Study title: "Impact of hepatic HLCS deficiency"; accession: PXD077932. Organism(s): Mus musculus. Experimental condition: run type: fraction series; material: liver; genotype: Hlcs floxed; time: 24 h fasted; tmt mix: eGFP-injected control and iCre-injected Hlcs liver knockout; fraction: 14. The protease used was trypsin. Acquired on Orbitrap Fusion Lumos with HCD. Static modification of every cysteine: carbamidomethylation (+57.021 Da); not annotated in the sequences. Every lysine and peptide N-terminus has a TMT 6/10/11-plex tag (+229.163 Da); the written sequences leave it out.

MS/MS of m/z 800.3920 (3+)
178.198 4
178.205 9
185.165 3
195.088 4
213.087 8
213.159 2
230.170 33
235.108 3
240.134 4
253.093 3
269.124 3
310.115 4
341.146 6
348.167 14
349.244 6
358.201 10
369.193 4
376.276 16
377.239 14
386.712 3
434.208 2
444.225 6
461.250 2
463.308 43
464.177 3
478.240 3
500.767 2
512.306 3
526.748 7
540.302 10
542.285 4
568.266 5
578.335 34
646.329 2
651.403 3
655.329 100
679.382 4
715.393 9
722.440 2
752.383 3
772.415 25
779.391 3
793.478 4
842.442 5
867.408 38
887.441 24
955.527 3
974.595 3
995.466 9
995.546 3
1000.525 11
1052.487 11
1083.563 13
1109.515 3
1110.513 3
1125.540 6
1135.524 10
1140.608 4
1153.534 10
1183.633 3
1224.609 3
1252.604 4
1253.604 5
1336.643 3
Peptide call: FYDPDQGTVM(ox)IDGHDSK
Probability correct: 99%
Modifications: oxidation on M10; Elemental formula: C99[13C]8H161N23[15N]2O35S; Calculated mass: 2398.1517 Da; Error: +1.0 ppm; Intensity explained: 80%; Cleavages seen: 16 of 16; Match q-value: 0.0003; Protein: Bile salt export pump (Abcb11, Q9QY30); Residues the ladder does not order: none
Fragment assignments: 195.088 -> internal-GH; 213.087 -> internal-DP; 230.170 -> intact tag; 253.093 -> internal-HD; 310.115 -> internal-DGH; 341.146 -> internal-PDQ; 349.244 -> a1; 358.201 -> y4++; 376.276 -> y1; 377.239 -> b1; 386.712 -> y5++; 444.225 -> y6++; 463.308 -> y2; 500.767 -> y7++; 512.306 -> a2; 540.302 -> b2; 578.335 -> y3; 655.329 -> b3; 715.393 -> y4; 752.383 -> b4; 772.415 -> y5; 867.408 -> b5; 887.441 -> y6; 995.466 -> b6; 1000.525 -> y7; 1052.487 -> b7; 1083.563 -> y8-CH4SO; 1125.540 -> a8; 1135.524 -> b8-H2O; 1153.534 -> b8; 1224.609 -> a9; 1252.604 -> b9; 1253.604 -> b9 13C